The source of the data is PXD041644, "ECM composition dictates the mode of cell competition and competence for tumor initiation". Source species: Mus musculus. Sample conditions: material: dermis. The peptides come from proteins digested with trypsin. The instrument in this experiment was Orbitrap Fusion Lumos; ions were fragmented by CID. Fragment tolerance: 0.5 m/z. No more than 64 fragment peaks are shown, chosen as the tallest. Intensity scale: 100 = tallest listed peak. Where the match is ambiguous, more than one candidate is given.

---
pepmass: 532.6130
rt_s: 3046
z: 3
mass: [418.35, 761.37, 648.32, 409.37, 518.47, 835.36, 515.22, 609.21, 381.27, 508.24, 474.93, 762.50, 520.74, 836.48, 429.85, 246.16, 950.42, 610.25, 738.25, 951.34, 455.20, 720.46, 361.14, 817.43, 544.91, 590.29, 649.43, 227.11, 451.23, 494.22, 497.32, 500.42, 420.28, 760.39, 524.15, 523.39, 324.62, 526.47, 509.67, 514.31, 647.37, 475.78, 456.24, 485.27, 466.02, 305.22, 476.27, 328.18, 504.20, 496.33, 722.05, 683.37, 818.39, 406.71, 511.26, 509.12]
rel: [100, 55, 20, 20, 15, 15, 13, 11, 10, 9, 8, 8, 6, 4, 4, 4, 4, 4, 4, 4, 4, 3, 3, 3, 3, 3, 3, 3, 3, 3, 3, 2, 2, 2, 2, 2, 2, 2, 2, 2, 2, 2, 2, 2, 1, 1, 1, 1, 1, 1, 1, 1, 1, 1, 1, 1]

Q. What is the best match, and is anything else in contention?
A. (tmtpro)-DIDLPETFDAR
Conf.: near certain

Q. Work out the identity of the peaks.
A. 246.16 y2, 361.14 y3, 381.27 b4 2+, 409.37 y7-H2O 2+, 418.35 y7 2+, 420.28 b1, 429.85 b5 2+, 474.93 y8 2+, 494.22 b6 2+, 508.24 y4, 509.12 y4 isotope, 515.22 b2-H2O, 544.91 b7 2+, 609.21 y5, 610.25 y5 isotope, 648.32 b3, 649.43 b3 isotope, 738.25 y6, 761.37 b4, 762.50 b4 isotope, 835.36 y7, 836.48 y7 isotope

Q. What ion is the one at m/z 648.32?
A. Assignment for m/z 648.32: b3, i.e. the first 3 residues (DID), charge 1+.